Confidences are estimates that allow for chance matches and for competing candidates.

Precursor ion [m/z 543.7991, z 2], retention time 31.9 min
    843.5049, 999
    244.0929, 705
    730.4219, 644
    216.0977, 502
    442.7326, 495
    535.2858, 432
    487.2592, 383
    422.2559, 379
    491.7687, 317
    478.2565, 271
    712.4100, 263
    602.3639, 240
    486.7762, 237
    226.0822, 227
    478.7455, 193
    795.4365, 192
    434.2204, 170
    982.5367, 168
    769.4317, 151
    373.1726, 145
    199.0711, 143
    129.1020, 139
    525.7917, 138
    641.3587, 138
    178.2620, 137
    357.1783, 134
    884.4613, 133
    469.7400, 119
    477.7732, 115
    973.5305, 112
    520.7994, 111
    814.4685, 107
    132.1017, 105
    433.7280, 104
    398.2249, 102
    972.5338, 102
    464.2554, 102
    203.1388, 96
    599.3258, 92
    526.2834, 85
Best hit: NELQRKDAL
Confidence: high, 95%
Could also be: ENIQRKDAL (very low, 5%)
The evidence is split between these peptides.
Mods: none | Precursor error: +0.7 ppm | Matched intensity: 69% | Bond coverage: 7 of 8 | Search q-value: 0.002 | Protein's organism: Homo sapiens | Measured neutral mass: 1085.584 Da
Annotated peaks (first sequence):
  843.5049 y7
  244.0929 b2
  730.4219 y6
  216.0977 a2
  442.7326 b7++
  535.2858 precursor-NH3++
  422.2559 y7++
  478.2565 b8++
  712.4100 y6-H2O
  602.3639 y5
  486.7762 y8++
  226.0822 b2-H2O
  434.2204 b7-NH3++
  769.4317 b6
  357.1783 b3
  884.4613 b7
  469.7400 b8-NH3++
  477.7732 y8-H2O++
  132.1017 y1
  433.7280 b7-H2O++
  203.1388 y2

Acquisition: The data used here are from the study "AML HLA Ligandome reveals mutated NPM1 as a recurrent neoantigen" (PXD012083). The biological source of the sample is Homo sapiens. Conditions of this sample: clinical group: acute myeloid leukemia; extract: HLA-bound peptides (immunoprecipitation). Digestion enzyme: none used. Fragmentation: HCD.